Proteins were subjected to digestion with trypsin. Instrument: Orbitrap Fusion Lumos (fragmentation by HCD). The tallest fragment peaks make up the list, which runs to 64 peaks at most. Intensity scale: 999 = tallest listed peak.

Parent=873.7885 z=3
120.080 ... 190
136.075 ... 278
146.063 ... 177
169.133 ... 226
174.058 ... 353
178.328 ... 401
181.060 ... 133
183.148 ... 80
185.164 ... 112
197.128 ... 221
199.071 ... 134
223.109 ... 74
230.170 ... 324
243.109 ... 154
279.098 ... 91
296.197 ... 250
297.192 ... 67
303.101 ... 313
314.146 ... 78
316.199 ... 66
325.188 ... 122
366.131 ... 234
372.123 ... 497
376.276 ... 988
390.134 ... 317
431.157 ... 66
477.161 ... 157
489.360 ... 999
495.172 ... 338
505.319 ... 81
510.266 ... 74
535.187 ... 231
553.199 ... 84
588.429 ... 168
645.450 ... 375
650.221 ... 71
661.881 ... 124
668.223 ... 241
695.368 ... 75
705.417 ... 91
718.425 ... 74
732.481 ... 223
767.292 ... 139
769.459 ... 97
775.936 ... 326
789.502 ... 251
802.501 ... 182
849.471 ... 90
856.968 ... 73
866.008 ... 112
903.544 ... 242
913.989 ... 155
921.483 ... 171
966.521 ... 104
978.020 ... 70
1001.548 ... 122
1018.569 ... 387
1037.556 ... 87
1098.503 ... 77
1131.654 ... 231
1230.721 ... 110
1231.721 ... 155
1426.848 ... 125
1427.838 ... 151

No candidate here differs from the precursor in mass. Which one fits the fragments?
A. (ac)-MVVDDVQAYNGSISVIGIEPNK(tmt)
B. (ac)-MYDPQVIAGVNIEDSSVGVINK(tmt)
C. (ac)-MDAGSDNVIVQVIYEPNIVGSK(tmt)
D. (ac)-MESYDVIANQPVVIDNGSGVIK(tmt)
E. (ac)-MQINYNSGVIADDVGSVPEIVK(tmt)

It's D: (ac)-MESYDVIANQPVVIDNGSGVIK(tmt).

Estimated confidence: 99%
Peak identities: 136.08 is Imm-Y, 146.06 is a1, 169.13 is internal PV-CO, 174.06 is b1, 197.13 is internal PV, 230.17 is whole tag, 243.11 is internal NQ, 279.10 is internal YD, 296.20 is internal PVV, 303.10 is b2, 314.15 is internal ANQ, 325.19 is internal QPV, 366.13 is internal SYD, 372.12 is b3-H2O, 376.28 is y1, 390.13 is b3, 489.36 is y2, 495.17 is internal ESYD, 535.19 is b4-H2O, 553.20 is b4, 588.43 is y3, 645.45 is y4, 668.22 is b5, 705.42 is y12-NH3++, 732.48 is y5, 767.29 is b6, 789.50 is y6, 903.54 is y7, 1001.55 is y8-NH3, 1018.57 is y8, 1131.65 is y9, 1230.72 is y10, 1231.72 is y10 isotope, 1426.85 is y12